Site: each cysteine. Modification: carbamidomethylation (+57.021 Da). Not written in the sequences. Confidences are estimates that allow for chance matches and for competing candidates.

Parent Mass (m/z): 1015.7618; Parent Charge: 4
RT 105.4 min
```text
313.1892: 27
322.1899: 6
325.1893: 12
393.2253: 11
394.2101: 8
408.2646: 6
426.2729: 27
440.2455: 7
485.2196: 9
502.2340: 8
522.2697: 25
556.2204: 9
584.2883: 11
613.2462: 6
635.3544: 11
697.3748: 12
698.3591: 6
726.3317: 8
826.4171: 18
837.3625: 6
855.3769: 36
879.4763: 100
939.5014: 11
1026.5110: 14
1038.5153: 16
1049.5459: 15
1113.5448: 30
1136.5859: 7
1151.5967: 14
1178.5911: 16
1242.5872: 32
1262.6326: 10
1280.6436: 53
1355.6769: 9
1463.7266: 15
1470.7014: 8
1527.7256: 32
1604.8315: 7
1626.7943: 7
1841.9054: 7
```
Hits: {"QALIPVDEDGLEPQVCVIELGGTVGDIESM(ox)PFIEAFR": 0.99}
Modified residues: oxidation on M30
Formula: C179H283N43O60S2
Calculated mass: 4058.9857 Da
Precursor error: +8.0 ppm
Share of listed intensity explained: 83%
Bond coverage: 18 of 36
Protein's organism: Homo sapiens
Observed mass: 4059.018 Da
Explained peaks:
313.1892	b3
322.1899	y2
325.1893	PQV internal
393.2253	y3
408.2646	b4-18
426.2729	b4
440.2455	y7(2+)
485.2196	PQVC internal
502.2340	CVIE internal
522.2697	y4
584.2883	PQVCV internal
613.2462	PVDEDG internal
635.3544	y5
697.3748	PQVCVI internal
879.4763	y7
1026.5110	y8
1038.5153	b10
1049.5459	y9-64
1113.5448	y9
1151.5967	b11
1178.5911	y10-64
1242.5872	y10
1262.6326	b12-18
1280.6436	b12
1355.6769	y11
1463.7266	y13-64
1470.7014	y12
1527.7256	y13
1604.8315	b15
1626.7943	y14

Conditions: The analysed material came from Homo sapiens. Sample conditions: strain: HEK293T; material: cells; genotype: overexpression of Flag-tagged human RIPK1; treatment: anti-Flag pull-down of Flag-RIPK1; extract: anti-Flag immunoprecipitate, in-gel tryptic digest. The digesting enzyme was trypsin. MS/MS on Orbitrap Fusion, fragmentation by HCD.